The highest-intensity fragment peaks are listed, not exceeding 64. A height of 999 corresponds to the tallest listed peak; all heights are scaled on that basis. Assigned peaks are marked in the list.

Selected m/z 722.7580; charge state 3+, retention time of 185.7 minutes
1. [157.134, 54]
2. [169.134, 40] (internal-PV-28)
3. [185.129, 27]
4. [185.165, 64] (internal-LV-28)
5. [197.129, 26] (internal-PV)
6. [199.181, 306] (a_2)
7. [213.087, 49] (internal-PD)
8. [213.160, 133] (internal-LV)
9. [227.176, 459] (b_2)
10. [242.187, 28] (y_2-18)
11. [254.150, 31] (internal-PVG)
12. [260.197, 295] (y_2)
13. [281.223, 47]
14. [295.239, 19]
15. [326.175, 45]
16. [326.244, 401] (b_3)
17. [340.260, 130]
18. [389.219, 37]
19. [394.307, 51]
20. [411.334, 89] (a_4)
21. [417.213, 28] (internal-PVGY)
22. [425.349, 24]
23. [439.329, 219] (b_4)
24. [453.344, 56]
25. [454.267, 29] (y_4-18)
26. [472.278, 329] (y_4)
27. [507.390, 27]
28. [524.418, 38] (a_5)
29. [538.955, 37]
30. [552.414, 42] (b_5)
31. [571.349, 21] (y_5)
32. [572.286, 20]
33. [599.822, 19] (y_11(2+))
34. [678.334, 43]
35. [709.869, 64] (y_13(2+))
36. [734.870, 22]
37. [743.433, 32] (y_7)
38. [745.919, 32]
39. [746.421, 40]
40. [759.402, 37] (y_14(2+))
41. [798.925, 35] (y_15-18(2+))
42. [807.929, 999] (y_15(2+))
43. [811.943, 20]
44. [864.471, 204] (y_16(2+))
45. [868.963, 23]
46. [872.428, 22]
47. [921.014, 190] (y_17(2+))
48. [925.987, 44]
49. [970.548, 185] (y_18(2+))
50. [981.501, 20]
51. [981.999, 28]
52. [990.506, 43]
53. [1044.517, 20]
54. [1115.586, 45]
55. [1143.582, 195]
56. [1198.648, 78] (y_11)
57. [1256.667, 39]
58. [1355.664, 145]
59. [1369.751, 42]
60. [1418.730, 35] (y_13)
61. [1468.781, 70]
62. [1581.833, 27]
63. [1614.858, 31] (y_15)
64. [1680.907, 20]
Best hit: LLVLLPVGYPSRDATVPDLK
Assignment confidence: 99%
Mods: none
Chemical formula: C101H168N24O28
Error: +2.9 ppm
Matched intensity: 75%
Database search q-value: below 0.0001
Source protein: Iodotyrosine deiodinase 1 (Iyd, Q9DCX8)
Position in protein: 255-274
Organism: Mus musculus
Precursor neutral mass: 2165.252 Da

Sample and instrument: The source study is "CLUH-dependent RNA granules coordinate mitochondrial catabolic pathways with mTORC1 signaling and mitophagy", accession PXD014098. Sample origin: Mus musculus. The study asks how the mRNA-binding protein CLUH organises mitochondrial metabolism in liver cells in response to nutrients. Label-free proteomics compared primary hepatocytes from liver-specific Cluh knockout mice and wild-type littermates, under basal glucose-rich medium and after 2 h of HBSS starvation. Experimental condition: material: primary hepatocytes; genotype: liver-specific Cluh knockout. Digestion: trypsin. Instrument used: Q Exactive. Fragmentation used: HCD.